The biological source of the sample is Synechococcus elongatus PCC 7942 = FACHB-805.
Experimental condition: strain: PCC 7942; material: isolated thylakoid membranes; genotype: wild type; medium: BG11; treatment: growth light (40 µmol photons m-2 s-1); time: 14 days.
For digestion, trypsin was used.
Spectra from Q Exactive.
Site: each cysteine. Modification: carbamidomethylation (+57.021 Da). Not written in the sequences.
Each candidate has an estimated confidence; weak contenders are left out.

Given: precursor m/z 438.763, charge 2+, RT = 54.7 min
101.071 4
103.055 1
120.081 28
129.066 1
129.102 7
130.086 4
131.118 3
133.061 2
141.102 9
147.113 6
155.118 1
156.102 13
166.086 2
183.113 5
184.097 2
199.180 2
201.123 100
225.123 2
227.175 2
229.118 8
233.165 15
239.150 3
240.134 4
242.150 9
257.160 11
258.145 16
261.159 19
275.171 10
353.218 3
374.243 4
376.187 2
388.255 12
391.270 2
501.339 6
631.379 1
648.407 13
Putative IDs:
1. DIFLLQK - 99%
Modifications: none; Order not shown by the fragments: D1-I2
Fragment ions:
* 201.123 = a2
* 120.081 = Imm-F
* 261.159 = internal IF
* 258.145 = y2-NH3
* 233.165 = internal IF-CO
* 648.407 = y5
* 388.255 = y3
* 257.160 = y2-H2O
* 275.171 = y2
* 242.150 = internal LQ
* 229.118 = b2
* 129.102 = y1-H2O
* 501.339 = y4
* 147.113 = y1
* 101.071 = Imm-Q
* 374.243 = internal IFL
* 130.086 = y1-NH3
* 199.180 = internal LL-CO
* 376.187 = b3
* 227.175 = internal LL
* 631.379 = y5-NH3